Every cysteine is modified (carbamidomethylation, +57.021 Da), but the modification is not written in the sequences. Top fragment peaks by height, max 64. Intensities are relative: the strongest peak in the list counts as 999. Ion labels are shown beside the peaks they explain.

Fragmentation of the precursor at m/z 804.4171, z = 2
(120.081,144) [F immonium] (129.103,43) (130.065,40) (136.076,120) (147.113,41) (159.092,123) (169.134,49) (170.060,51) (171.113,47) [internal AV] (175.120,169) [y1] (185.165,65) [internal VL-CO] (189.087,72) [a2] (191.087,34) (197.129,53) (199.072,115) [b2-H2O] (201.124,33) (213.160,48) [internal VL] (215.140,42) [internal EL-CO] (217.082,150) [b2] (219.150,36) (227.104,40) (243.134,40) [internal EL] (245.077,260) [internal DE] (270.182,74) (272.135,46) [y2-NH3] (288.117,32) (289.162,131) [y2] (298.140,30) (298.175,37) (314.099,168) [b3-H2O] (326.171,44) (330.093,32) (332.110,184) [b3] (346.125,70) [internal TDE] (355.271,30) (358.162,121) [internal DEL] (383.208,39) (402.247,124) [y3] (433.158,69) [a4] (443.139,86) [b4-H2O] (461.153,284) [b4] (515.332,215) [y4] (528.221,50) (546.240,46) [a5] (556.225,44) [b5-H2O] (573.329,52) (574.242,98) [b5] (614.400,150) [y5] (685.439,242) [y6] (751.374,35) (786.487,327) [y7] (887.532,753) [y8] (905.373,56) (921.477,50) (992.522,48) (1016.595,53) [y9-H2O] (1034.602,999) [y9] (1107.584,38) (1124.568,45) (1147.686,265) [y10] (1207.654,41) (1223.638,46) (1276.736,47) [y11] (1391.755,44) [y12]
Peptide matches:
* DTDELFTTAVLINR | 0.99
Elemental formula: C70H114N18O25 | Monoisotopic mass: 1606.8203 Da | Precursor error: -0.4 ppm | Share of listed intensity explained: 80% | Backbone bonds with an ion: 12 of 13 | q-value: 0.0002 | Protein: RsbT co-antagonist protein RsbRA (rsbRA, A0ABY3ZD38) | Observed mass: 1606.820 Da | Stretches of unproven order: D1-T2

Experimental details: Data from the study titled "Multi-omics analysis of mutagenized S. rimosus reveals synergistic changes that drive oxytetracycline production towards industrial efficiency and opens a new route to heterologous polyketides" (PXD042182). The specimen is from Streptomyces rimosus subsp. rimosus. Sample conditions: material: cells. The proteins were cleaved with trypsin. MS instrument: Q Exactive HF. Fragment peaks have been charge-reduced to 1+ wherever their charge could be determined.